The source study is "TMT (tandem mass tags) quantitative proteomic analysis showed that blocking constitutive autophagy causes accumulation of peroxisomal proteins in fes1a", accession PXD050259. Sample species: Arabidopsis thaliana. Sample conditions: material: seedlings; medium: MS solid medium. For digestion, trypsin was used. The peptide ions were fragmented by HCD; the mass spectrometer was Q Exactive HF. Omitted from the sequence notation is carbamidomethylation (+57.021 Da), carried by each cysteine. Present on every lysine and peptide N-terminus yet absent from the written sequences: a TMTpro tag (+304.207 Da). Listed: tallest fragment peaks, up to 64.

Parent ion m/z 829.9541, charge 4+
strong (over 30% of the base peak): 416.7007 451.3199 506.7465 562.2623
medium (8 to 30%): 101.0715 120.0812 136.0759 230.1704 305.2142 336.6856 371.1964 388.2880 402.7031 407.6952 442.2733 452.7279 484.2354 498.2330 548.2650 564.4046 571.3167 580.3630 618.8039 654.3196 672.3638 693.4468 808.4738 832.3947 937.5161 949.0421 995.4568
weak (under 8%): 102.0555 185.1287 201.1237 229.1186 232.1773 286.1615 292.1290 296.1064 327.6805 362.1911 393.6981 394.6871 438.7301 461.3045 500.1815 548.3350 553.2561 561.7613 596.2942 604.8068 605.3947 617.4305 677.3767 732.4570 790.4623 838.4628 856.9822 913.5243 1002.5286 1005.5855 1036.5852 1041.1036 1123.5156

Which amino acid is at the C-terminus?
K = lysine.

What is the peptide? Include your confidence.
HETCYQIALAIKDEVEDLEK
Conf.: 0.99
Not ruled out: none found

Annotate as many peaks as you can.
101.0715 (imm. Q); 102.0555 (imm. E); 136.0759 (imm. Y); 185.1287 (internal IA); 201.1237 (internal EV-CO); 229.1186 (internal EV); 286.1615 (b2++); 292.1290 (internal YQ); 305.2142 (tag ion); 327.6805 (b3-H2O++); 336.6856 (b3++); 407.6952 (b4-H2O++); 416.7007 (b4++); 442.2733 (b1+); 451.3199 (y1+); 498.2330 (b5++); 548.3350 (internal KD); 553.2561 (b6-H2O++); 562.2623 (b6++); 571.3167 (b2+); 580.3630 (y2+); 617.4305 (internal AIK); 618.8039 (b7++); 654.3196 (b8++); 672.3638 (b3+); 677.3767 (internal KDE); 693.4468 (y3+); 732.4570 (internal AIKD); 790.4623 (y4-H2O+); 808.4738 (y4+); 832.3947 (b4+); 856.9822 (y9++); 913.5243 (y10++); 937.5161 (y5+); 949.0421 (y11++); 995.4568 (b5+); 1005.5855 (y12++); 1036.5852 (y6+); 1041.1036 (y13++); 1123.5156 (b6+)